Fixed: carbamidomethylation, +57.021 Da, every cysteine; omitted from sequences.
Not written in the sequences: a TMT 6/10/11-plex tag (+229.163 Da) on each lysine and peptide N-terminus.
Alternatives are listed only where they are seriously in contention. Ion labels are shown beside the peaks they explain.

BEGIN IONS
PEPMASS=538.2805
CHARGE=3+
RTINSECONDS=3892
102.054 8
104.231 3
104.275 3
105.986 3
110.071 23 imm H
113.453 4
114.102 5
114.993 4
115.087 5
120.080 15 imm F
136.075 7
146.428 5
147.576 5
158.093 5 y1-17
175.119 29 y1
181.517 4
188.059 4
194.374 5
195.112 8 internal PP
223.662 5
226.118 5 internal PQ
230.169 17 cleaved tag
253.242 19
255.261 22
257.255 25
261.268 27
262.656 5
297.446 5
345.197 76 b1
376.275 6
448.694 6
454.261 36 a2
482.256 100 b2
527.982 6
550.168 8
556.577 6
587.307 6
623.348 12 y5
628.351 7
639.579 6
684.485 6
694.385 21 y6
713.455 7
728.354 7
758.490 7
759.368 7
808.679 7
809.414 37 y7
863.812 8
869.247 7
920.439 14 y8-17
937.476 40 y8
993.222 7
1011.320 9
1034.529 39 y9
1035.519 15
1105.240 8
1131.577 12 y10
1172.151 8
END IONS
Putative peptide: DHPPQDATFVTR [99%]
PTMs: only the fixed ones | Elemental formula: C68[13C]4H110N19[15N]O22 | Error: -0.7 ppm | Bond coverage: 8 of 11 | Source protein: Blast:Alpha-protein kinase vwkA (MGAL_10B094518, A0A8B6BSJ9) | Position in protein: 70-81 | Neutral mass: 1611.820 Da | Order not shown by the fragments: T8-T11

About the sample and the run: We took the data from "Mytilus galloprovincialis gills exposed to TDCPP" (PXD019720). Source organism: Mytilus galloprovincialis. Proteolysis: trypsin. Note that the instrument was LTQ Orbitrap Elite.